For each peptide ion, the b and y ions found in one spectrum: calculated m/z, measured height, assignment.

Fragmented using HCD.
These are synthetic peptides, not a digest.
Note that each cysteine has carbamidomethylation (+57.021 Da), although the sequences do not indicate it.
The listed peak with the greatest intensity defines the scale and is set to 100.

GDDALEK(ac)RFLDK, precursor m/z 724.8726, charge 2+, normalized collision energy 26
147.113 32 y1
173.056 5 b2
262.140 38 y2
288.083 24 b3
359.120 22 b4
375.224 10 y3
424.753 2 y6^2
464.230 2 b8^2
472.204 12 b5
489.274 5 y7^2
522.292 9 y4
537.764 6 b9^2
545.816 20 y8^2
581.335 84 y9^2
594.306 2 b10^2
601.246 7 b6
638.848 100 y10^2
651.820 7 b11^2
678.393 16 y5
696.362 2 y11^2
771.352 2 b7
848.499 28 y6
927.453 10 b8
977.541 38 y7
1074.521 13 b9
1090.625 18 y8
1161.663 2 y9
1187.605 42 b10
1302.632 51 b11

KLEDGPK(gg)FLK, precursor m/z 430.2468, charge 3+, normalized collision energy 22
147.113 72 y1
242.186 10 b2
243.632 2 b4^2
260.197 35 y2
272.142 1 b5^2
371.229 17 b3
373.732 74 y5^2
402.242 100 y6^2
407.265 75 y3
441.738 25 b7^2
459.756 8 y7^2
486.256 75 b4
515.272 32 b8^2
524.277 9 y8^2
543.277 42 b5
571.814 35 b9^2
580.819 26 y9^2
640.330 9 b6
649.403 35 y4
746.456 11 y5
803.477 3 y6
882.468 9 b7
918.504 6 y7
1029.536 4 b8
1047.547 1 y8

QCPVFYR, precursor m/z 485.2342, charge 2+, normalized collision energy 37
175.119 23 y1
289.096 6 b2
338.182 9 y2
341.190 5 y5^2
485.251 32 y3
584.319 18 y4
681.372 100 y5
841.403 4 y6

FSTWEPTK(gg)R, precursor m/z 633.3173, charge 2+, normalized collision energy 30
175.119 8 y1
235.108 4 b2
308.182 5 y4^2
336.155 3 b3
417.257 1 y2
465.743 4 y6^2
516.267 3 y7^2
518.305 2 y3
615.357 100 y4
744.400 46 y5
930.479 29 y6
1031.527 12 y7
1118.559 7 y8